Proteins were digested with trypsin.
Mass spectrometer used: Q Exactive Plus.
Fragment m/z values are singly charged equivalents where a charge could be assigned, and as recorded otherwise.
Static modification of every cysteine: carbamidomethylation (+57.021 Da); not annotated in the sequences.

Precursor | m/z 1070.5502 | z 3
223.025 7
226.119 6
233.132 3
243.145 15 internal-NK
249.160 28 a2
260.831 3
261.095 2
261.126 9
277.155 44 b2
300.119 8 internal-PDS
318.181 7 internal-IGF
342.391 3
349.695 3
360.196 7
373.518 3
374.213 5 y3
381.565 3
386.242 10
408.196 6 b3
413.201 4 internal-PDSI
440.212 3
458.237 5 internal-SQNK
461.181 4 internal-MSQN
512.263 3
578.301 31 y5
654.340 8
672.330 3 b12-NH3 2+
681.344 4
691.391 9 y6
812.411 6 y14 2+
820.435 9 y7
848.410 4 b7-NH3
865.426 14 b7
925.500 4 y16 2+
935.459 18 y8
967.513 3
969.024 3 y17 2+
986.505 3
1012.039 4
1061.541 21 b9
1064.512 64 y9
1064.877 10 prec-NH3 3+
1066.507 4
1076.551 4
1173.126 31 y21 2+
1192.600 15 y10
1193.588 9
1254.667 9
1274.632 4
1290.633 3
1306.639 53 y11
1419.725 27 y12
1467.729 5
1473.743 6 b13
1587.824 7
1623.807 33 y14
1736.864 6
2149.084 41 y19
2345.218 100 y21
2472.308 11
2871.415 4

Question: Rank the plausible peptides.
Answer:
#1 IYMSQNKPVPDSIIGFLNKEDEIGFQAR (confidence 0.99)

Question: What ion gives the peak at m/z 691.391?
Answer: What appears at m/z 691.391 is y6, namely the last 6 residues (IGFQAR), charge 1+.

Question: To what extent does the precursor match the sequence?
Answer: Calc. m/z 1070.5482, error +1.9 ppm.